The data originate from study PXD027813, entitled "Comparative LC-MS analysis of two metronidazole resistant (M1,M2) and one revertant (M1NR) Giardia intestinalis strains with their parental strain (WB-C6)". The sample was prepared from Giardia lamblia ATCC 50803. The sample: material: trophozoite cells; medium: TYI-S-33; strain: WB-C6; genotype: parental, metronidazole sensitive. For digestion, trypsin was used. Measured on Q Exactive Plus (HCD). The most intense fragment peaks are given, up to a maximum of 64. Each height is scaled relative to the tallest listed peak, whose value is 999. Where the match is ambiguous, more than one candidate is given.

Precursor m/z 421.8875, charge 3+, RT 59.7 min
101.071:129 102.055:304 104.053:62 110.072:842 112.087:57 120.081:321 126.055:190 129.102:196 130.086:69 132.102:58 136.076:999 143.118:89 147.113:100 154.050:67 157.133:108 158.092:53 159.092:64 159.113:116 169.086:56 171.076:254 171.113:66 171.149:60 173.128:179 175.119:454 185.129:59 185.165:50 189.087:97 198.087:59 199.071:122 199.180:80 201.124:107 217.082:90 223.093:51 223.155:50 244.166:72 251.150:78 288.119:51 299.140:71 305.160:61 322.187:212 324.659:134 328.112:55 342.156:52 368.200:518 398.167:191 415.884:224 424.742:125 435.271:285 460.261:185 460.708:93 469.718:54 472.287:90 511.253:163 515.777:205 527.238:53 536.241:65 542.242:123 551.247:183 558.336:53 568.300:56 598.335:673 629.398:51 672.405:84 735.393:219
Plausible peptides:
- QSEALHYLFR - very strong, 99%
Mods: none | Explained intensity: 71%
Peak annotations: 136.076 [imm(Y)]; 110.072 [imm(H)]; 598.335 [y4]; 368.200 [y5^2+]; 175.119 [y1]; 120.081 [imm(F)]; 102.055 [imm(E)]; 435.271 [y3]; 415.884 [prec-H2O^3+]; 735.393 [y5]; 322.187 [y2]; 515.777 [y8-H2O^2+]; 398.167 [b4-H2O]; 460.261 [y7^2+]; 511.253 [b5-H2O]; 324.659 [b6-H2O^2+]; 101.071 [a1]; 424.742 [y6^2+]; 199.071 [b2-NH3]; 157.133 [internal AL-CO]; 189.087 [internal SE-CO]; 217.082 [internal SE]; 251.150 [internal LH]; 305.160 [y2-NH3]; 185.129 [internal AL]; 198.087 [b2-H2O]; 112.087 [imm(R-NH3)]; 568.300 [y9^2+]; 328.112 [b3-NH3]; 158.092 [y1-NH3]; 288.119 [internal SEA]; 223.155 [internal LH-CO]